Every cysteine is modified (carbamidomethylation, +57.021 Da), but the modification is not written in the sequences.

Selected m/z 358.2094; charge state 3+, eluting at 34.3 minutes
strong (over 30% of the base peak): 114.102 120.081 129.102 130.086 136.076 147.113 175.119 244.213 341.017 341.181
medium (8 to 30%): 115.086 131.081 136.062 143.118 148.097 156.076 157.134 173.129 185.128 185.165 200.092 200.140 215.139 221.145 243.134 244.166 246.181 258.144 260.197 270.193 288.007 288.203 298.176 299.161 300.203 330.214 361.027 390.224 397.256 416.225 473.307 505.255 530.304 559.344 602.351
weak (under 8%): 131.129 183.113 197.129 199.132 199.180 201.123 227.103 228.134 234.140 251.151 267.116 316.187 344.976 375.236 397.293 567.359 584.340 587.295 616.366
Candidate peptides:
* FKETGLHLK - 0.90
Modified residues: none
Precursor error: -1.2 ppm
Explained intensity: 27%
Bonds covered: 4 of 8
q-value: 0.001
Taxon: Entamoeba histolytica
What each peak is:
* 147.11 = y_1
* 260.20 = y_2
* 397.26 = y_3
* 199.13 = y_3^2
* 567.36 = y_5
* 129.10 = y_1-18
* 130.09 = y_1-17
* 390.22 = y_7-18^2
* 120.08 = imm F

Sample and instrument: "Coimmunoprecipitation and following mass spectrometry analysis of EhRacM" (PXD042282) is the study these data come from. Organism of origin: Entamoeba histolytica HM-1:IMSS. Sample conditions: strain: HM-1:IMSS; material: trophozoites; genotype: empty vector (pEhEx-HA mock); treatment: DSP crosslinking; medium: BIS medium; extract: anti-HA co-immunoprecipitation eluate. The protein sample was treated with trypsin for digestion. The peptides were measured on Orbitrap Fusion Lumos.